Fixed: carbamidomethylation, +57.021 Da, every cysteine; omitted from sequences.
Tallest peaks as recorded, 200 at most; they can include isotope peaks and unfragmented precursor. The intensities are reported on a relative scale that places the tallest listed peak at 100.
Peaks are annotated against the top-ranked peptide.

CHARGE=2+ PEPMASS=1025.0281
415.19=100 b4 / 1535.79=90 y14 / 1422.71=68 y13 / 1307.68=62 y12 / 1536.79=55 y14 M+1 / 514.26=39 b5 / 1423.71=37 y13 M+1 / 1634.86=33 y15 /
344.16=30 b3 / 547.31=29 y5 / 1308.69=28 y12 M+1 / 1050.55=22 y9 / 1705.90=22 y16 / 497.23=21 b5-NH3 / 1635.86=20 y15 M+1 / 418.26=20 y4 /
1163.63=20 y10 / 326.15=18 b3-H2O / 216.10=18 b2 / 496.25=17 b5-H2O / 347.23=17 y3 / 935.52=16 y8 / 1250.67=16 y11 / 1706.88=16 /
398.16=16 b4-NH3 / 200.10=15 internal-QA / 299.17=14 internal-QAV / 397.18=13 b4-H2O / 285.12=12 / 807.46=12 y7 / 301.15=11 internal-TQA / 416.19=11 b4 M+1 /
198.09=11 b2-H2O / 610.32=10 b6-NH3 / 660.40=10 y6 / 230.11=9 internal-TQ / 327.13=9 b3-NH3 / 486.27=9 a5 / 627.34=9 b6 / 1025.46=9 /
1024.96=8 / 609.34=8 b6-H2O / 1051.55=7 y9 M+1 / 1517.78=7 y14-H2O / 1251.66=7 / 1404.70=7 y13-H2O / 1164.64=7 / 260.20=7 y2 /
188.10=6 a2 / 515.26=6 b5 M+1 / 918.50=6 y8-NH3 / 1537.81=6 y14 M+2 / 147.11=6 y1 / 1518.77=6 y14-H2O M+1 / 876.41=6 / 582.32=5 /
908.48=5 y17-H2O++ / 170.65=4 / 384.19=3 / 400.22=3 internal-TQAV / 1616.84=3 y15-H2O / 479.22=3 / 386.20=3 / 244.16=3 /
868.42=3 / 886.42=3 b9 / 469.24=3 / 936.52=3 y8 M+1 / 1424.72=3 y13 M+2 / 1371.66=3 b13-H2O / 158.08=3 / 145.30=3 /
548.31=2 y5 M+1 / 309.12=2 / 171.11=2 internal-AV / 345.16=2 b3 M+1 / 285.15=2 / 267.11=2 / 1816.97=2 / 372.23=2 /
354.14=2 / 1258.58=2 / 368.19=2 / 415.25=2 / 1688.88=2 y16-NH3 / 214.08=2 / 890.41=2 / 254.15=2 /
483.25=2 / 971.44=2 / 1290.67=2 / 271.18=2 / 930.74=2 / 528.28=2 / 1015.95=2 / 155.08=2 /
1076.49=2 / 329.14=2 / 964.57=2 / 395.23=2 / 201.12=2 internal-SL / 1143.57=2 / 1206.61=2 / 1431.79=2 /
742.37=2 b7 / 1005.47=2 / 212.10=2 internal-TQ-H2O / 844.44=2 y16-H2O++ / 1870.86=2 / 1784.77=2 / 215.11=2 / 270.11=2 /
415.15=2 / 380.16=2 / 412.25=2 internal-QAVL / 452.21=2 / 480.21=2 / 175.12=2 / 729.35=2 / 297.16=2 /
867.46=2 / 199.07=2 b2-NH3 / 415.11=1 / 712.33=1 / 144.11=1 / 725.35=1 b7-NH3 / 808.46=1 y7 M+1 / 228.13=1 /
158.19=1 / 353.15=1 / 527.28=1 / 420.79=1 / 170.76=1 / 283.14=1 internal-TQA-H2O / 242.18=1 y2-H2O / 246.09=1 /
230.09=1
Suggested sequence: NTQAVLDGSLDQFIEASLK (confidence 99%)
Modified residues: none
Formula: C89H145N23O32
Calculated mass: 2048.0426 Da
Error: -0.5 ppm
Protein: Peptide chain release factor 2 (prfB, P66024)
Order not shown by the fragments: N1-T2

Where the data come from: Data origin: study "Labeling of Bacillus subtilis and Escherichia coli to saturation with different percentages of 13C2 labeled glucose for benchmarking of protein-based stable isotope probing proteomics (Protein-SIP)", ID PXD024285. Organisms in this study: Escherichia coli and Bacillus subtilis subsp. subtilis 6051-HGW. Recorded for this sample: strain: K12; material: cells; medium: M9 minimal medium with glucose; treatment: glucose-2-13C labeling; dose: 0% 13C2 glucose (natural abundance). The peptides come from proteins digested with trypsin. Spectra from Q Exactive Plus, fragmentation method HCD.